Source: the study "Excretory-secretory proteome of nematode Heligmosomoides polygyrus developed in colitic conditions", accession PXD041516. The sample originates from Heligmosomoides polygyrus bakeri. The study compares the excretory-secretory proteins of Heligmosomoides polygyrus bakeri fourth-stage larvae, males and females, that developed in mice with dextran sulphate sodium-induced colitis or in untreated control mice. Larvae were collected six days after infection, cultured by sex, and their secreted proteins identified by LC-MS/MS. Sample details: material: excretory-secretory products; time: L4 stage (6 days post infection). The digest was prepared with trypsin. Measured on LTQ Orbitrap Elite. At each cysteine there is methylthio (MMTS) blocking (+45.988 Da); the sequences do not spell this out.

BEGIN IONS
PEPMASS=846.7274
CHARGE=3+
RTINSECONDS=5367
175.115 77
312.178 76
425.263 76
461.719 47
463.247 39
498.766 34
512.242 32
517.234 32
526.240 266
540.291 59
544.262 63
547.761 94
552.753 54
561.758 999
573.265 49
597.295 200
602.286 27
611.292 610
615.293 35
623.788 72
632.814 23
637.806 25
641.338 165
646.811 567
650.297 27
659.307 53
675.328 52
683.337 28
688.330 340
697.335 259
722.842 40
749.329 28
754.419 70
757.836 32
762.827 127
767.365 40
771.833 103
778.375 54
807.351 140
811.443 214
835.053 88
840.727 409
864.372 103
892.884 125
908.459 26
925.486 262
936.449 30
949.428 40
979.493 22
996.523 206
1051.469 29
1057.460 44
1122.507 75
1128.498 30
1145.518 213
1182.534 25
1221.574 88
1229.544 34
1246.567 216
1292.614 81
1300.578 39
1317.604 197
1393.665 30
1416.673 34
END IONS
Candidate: SNWRPHGSEAVATCANGLTDIHR
Chance of being right: 99%
Other candidates: none
Mods: only the fixed ones; Explained intensity: 90%; Bond coverage: 17 of 22; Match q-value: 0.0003; Stretches of unproven order: S1-R4, P5-H6, G7-S8
Interpreted peaks:
ion	m/z
y2	312.178
y3	425.263
b8++	461.719
y8++	463.247
y9++	498.766
b9-H2O++	517.234
b9++	526.240
y4	540.291
b4	544.262
b10-H2O++	552.753
b10++	561.758
y10++	573.265
b11-H2O++	602.286
b11++	611.292
y11++	623.788
b12-H2O++	637.806
y5	641.338
b12++	646.811
y12-H2O++	650.297
y12++	659.307
b13-H2O++	688.330
b13++	697.335
y6	754.419
b14-H2O++	762.827
b14++	771.833
b6	778.375
b15++	807.351
y7	811.443
parent-H2O+++	840.727
b16++	864.372
b17++	892.884
y8-NH3	908.459
y8	925.486
b18++	949.428
y9-NH3	979.493
y9	996.523
b9	1051.469
b20++	1057.460
b10	1122.507
y10-NH3	1128.498
y10	1145.518
b22++	1182.534
b11	1221.574
y11-NH3	1229.544
y11	1246.567
b12	1292.614
y12-NH3	1300.578
y12	1317.604
b13	1393.665
y13	1416.673